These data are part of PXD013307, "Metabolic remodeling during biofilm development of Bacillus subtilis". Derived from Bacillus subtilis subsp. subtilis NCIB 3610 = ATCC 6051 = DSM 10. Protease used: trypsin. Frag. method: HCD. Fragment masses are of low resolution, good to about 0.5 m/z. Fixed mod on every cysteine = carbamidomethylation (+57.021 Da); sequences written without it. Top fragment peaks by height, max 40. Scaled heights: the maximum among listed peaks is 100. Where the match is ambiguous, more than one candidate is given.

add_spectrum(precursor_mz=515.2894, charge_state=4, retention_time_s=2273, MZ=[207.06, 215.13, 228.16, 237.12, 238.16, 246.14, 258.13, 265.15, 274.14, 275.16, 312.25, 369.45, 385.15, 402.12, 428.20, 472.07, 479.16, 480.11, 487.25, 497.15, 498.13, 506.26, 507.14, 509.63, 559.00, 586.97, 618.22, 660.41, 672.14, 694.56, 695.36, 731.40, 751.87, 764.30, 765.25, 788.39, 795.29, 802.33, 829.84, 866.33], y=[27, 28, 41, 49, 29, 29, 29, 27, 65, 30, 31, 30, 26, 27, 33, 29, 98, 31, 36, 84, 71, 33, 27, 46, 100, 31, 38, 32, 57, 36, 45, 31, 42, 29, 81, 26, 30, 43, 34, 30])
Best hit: GEITGVIGSKPPHILSPEAR
Est. probability: 0.90
Formula: C91H152N26O28
Precursor mass error: +0.8 ppm
Backbone bonds with an ion: 6 of 19
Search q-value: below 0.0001
Organism: Bacillus subtilis
Measured neutral mass: 2057.128 Da
What each peak is: 246.14 [y2] | 672.14 [y6] | 559.00 [y10^2+] | 695.36 [y13^2+] | 751.87 [y14^2+] | 829.84 [y16^2+] | 228.16 [y2-H2O] | 472.07 [y4 or b10^2+]